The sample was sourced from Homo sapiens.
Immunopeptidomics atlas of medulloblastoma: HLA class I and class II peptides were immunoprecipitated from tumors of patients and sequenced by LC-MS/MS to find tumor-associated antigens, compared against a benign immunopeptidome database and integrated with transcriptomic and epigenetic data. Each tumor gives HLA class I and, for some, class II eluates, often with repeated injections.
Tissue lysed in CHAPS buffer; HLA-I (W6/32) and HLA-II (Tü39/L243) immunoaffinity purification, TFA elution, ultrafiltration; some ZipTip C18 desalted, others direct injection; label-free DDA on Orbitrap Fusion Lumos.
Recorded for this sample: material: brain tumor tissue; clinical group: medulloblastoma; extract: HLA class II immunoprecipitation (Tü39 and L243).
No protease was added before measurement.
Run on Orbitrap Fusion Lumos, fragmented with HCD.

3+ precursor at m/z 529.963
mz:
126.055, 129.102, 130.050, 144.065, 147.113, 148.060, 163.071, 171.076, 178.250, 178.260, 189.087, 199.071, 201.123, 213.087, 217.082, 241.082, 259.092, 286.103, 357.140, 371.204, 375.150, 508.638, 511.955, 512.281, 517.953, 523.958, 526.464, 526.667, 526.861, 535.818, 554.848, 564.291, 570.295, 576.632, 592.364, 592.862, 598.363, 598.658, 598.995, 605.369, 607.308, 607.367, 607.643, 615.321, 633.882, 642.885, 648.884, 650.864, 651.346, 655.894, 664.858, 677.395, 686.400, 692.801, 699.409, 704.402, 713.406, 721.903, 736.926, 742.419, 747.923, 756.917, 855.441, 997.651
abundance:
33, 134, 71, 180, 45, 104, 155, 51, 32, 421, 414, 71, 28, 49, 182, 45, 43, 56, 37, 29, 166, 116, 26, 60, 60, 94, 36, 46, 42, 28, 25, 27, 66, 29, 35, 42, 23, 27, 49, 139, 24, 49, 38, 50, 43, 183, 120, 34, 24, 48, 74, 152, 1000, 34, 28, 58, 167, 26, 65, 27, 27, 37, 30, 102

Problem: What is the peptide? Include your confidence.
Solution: DTSTIVRKKALPDSG (99%)

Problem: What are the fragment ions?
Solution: y13²⁺ 686.400, a2 189.087, y12²⁺ 642.885, b2 217.082, b13²⁺ 713.406, y4 375.150, y2 163.071, y13-H2O²⁺ 677.395, precursor-H2O³⁺ 523.958, b2-H2O 199.071, y14²⁺ 736.926, b13-H2O²⁺ 704.402, b3-H2O 286.103, internal PD 213.087, b11²⁺ 607.367, b12²⁺ 655.894, y12-H2O²⁺ 633.882, y11²⁺ isotope 592.862, y4-H2O 357.140, b14²⁺ 756.917, y11²⁺ 592.364, y10²⁺ 535.818, b14-H2O²⁺ 747.923, b11-H2O²⁺ 598.363

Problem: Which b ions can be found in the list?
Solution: b2, b11, b12, b13 and b14.